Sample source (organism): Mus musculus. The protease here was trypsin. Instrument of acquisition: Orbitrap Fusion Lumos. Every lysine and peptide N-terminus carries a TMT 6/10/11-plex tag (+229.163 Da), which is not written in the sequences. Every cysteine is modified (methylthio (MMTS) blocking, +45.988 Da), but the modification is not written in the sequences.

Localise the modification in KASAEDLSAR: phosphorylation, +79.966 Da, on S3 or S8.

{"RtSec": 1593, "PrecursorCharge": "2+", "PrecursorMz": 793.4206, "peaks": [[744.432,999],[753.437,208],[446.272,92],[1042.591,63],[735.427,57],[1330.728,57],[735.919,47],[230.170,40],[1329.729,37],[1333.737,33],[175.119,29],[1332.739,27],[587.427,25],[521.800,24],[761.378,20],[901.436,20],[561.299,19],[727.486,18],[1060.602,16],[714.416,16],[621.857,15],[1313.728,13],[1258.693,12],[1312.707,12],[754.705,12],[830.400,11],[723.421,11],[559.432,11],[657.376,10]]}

S3, not S8, is consistent with y4 at 446.272, y5 at 561.299 and y7 at 761.378. Modification site S3, peptide KAS[+79.9663]AEDLSAR.

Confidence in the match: firm
Peak identities: y1 175.12; intact tag 230.17; y4 446.27; b6-H3PO4^2 521.80; a1 559.43; y5 561.30; b1 587.43; b8-H3PO4^2 621.86; b9-H3PO4^2 657.38; b3-H3PO4 727.49; prec-H3PO4^2 744.43; y7 761.38; y8-H3PO4 830.40; y9-H3PO4 901.44; b6-H3PO4 1042.59